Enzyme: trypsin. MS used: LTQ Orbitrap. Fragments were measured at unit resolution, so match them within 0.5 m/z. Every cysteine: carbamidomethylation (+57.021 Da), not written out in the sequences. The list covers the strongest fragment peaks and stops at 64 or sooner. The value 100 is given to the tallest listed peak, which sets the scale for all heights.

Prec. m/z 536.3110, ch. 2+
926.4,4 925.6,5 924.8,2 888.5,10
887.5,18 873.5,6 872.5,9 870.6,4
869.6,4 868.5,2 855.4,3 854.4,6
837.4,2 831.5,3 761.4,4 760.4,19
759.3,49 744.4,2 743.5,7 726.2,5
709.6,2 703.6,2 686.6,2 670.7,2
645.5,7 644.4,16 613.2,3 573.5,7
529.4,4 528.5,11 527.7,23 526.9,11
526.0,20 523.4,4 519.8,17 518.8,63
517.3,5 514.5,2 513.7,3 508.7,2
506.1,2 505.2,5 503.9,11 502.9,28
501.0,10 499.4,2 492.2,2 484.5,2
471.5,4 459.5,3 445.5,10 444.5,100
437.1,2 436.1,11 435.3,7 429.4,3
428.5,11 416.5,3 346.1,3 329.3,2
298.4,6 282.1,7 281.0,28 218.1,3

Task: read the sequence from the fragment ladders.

The precursor has m/z 536.3110 and charge 2+, which gives a neutral mass of 1070.607 Da.

y series, reading in from the C-terminus, initial value water plus a proton (19.018):
y2 218.1: +199.1 = a gap consistent with A + K/Q
y3 346.1: +128.0 = K/Q
y4 459.5: +113.4 = L/I
y5 573.5: +114.0 = N
y6 644.4: +70.9 = A
y7 759.3: +114.9 = D
y8 887.5: +128.2 = K/Q
From: last y ion; to: whole peptide (MH+); difference: 184.1 = a gap consistent with A + L/I, or P + S

Take a proton (1.007) as the start and read the b series from the N-terminus:
b? 428.5: +427.5 = an unresolved gap
b? 499.4: +70.9 = A
b? 613.2: +113.8 = N
b? 854.4: +241.2 = a gap consistent with K/Q + L/I
b? 925.6: +71.2 = A
MH+ minus water minus the last b ion: 128.0 = K/Q

Sequence with mass gaps: [gap 184.1](K/Q)DANL(K/Q)A(K/Q). L is written for L/I.

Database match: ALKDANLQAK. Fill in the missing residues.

184.1 = AL (calculated 184.121)
Total: 1070.608 Da calculated, 1070.607 Da from the precursor.

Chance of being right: 99%
Identified fragments: y2 = 218.1 | y3-NH3 = 329.3 | y3 = 346.1 | b4 = 428.5 | b4 isotope = 429.4 | y8²⁺ = 444.5 | y4 = 459.5 | b5 = 499.4 | y9²⁺ = 501.0 | y5 = 573.5 | b6 = 613.2 | y6 = 644.4 | y6 isotope = 645.5 | y7 = 759.3 | y7 isotope = 760.4 | b8-NH3 = 837.4 | b8 = 854.4 | b8 isotope = 855.4 | y8-H2O = 869.6 | y8 = 887.5 | y8 isotope = 888.5 | b9 = 925.6 | b9 isotope = 926.4